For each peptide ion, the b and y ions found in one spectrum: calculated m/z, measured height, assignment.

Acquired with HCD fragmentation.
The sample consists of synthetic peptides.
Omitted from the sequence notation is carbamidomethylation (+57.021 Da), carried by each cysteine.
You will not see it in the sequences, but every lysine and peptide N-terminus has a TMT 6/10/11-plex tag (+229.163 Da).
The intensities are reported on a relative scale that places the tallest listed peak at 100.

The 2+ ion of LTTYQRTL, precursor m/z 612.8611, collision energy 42
132.102	13	y1
233.150	21	y2
343.254	46	b1
389.251	11	y3
444.302	37	b2
496.790	21	b6^2+
545.350	100	b3
547.314	9	b7^2+
708.413	43	b4
781.420	13	y6
836.472	29	b5
882.468	40	y7

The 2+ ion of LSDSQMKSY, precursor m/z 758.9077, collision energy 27
343.254	34	b1
430.286	13	b2
545.313	100	b3
624.855	69	b7^2+
626.371	18	y3
632.345	8	b4
668.371	48	b8^2+
757.412	16	y4
760.404	18	b5
885.470	9	y5
891.444	15	b6
972.502	93	y6
1087.529	14	y7
1174.561	53	y8

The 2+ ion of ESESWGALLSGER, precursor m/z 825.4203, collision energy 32
175.119	95	y1
304.162	4	y2
359.213	82	b1
361.183	15	y3
446.245	28	b2
448.215	25	y4
561.299	19	y5
575.287	68	b3
662.319	46	b4
674.383	15	y6
745.420	13	y7
802.442	57	y8
848.399	27	b5
905.420	41	b6
976.457	100	b7
988.521	32	y9
1075.553	69	y10
1089.541	77	b8
1202.625	36	b9
1204.596	21	y11
1289.657	13	b10
1291.628	79	y12
1475.722	37	b12

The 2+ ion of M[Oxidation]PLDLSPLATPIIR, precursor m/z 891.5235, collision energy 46
175.119	100	y1
288.203	15	y2
377.206	27	b1
401.287	3	y3
498.340	52	y4
599.388	12	y5
670.425	12	y6
702.369	11	b4
783.509	6	y7
815.453	3	b5
880.561	37	y8
902.485	7	b6
967.594	19	y9
1080.678	69	y10
1195.704	11	y11
1405.841	17	y13

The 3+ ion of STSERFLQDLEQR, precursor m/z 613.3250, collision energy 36
175.119	28	y1
303.178	63	y2
317.202	4	b1
395.716	16	b5^2+
418.250	5	b2
432.220	5	y3
469.251	3	b6^2+
505.282	9	b3
525.793	5	b7^2+
545.304	42	y4
589.822	9	b8^2+
602.825	11	y9^2+
634.325	11	b4
647.335	100	b9^2+
660.331	16	y5
667.347	1	y10^2+
703.878	20	b10^2+
710.863	2	y11^2+
761.386	4	y12^2+
768.399	54	b11^2+
788.390	18	y6
832.428	15	b12^2+
901.474	10	y7
1048.542	11	y8
1050.578	2	b7

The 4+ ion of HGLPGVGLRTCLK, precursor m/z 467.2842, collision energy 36
184.118	14	b1^2+
212.629	7	b2^2+
269.171	2	b3^2+
346.208	2	b5^2+
367.229	11	b1
376.276	12	y1
424.251	59	b2
443.934	11	y10^3+
453.773	2	y5^2+
489.360	4	y2
537.335	40	b3
538.826	46	y7^2+
588.360	26	y8^2+
609.369	1	b10^2+
616.871	100	y9^2+
649.390	4	y3
665.397	48	y10^2+
691.409	4	b5
750.438	7	y4

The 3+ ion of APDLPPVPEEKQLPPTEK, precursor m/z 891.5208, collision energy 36
301.207	48	b1
376.276	34	y1
398.260	2	b2
400.739	6	y5^2+
505.318	5	y2
513.287	71	b3
606.366	5	y3
626.371	43	b4
699.940	7	y8^2+
703.419	16	y4
723.424	8	b5
764.461	7	y9^2+
800.472	100	y5
816.474	9	b11^2+
820.477	4	b6
877.509	37	y11^2+
880.503	26	b12^2+
913.556	11	y6
919.545	12	b7
937.045	23	b13^2+
975.569	12	y13^2+
1024.096	43	y14^2+
1080.638	12	y15^2+
1186.677	13	y17^2+
1274.683	3	b10
1754.010	4	y11

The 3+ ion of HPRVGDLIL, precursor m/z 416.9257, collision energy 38
132.102	7	y1
310.695	2	b3^2+
367.229	4	b1
446.254	100	b6^2+
502.796	5	b7^2+
891.500	3	b6

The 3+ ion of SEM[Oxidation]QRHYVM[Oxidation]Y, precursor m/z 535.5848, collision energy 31
182.081	15	y1
329.117	27	y2
428.185	3	y3
439.224	14	b5^2+
446.245	4	b2
507.753	74	b6^2+
589.285	100	b7^2+
638.819	82	b8^2+
712.337	20	b9^2+
721.339	6	b4

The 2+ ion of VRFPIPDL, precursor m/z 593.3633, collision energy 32
247.129	3	y2
329.239	2	b1
344.182	44	y3
365.234	5	b4^2+
421.776	28	b5^2+
470.303	10	b6^2+
485.340	4	b2
527.816	100	b7^2+
554.318	2	y5
632.408	3	b3
701.387	1	y6
729.461	2	b4
842.545	41	b5
857.488	4	y7
1054.625	3	b7

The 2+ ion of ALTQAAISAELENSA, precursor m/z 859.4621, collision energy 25
291.130	8	y3
414.291	5	b2
643.398	7	b4
714.435	17	b5
785.472	44	b6
898.556	100	b7
985.588	19	b8
1056.625	10	b9
1185.668	50	b10
1298.752	23	b11
1427.794	18	b12

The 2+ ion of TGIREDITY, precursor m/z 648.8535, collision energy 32
182.081	8	y1
283.129	10	y2
329.216	4	b4^2+
331.218	3	b1
388.239	2	b2
393.737	3	b5^2+
451.251	100	b6^2+
501.323	7	b3
507.793	13	b7^2+
558.317	19	b8^2+
796.384	1	y6
901.494	7	b6
966.489	7	y8
1014.578	3	b7
1115.626	2	b8

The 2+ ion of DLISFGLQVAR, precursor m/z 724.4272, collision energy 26
175.119	62	y1
246.156	8	y2
345.197	86	b1
458.281	62	b2
571.365	91	b3
586.367	7	y5
643.389	25	y6
658.397	28	b4
790.457	24	y7
805.466	26	b5
862.487	33	b6
877.489	100	y8
975.571	28	b7
990.573	56	y9
1103.630	91	b8
1202.698	25	b9
1273.735	32	b10